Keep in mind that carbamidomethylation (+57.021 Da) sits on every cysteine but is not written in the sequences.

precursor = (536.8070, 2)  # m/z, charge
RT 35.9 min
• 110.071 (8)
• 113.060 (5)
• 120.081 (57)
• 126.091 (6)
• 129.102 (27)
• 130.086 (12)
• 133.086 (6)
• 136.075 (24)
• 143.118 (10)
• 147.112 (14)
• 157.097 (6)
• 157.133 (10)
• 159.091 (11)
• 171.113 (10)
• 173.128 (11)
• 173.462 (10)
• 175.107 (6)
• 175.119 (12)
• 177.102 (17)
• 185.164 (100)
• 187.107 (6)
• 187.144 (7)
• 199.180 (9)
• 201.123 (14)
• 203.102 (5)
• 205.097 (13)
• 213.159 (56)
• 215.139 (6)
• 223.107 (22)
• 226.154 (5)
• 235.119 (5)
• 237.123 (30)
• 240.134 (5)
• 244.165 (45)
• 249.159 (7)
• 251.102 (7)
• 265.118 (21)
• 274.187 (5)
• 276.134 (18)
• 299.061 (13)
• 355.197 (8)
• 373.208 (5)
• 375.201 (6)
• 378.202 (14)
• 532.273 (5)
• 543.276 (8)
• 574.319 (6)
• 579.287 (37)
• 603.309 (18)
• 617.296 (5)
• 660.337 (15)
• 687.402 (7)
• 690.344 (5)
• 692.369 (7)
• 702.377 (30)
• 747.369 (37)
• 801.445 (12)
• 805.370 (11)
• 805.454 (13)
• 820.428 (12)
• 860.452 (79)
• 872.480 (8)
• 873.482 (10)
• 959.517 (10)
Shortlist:
#1 IVLSGMVEPK [almost certain, 99%]
Modified residues: none; Formula: C48H85N11O14S; Theoretical neutral mass: 1071.5998 Da; Mass error: -0.3 ppm; Intensity explained: 40%; Bonds covered: 7 of 9; Observed mass: 1071.599 Da; Residues whose order the peaks leave open: G5-V7
Peak assignments: 129.102 = y1-H2O; 130.086 = y1-NH3; 147.112 = y1; 185.164 = a2; 213.159 = b2; 226.154 = y2-H2O; 244.165 = y2; 355.197 = y3-H2O; 373.208 = y3; 660.337 = y6; 747.369 = y7; 860.452 = y8; 959.517 = y9

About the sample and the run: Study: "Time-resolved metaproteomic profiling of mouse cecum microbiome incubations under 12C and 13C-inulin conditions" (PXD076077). The proteins were cleaved with trypsin. Note that the data were acquired on Orbitrap Fusion with HCD fragmentation.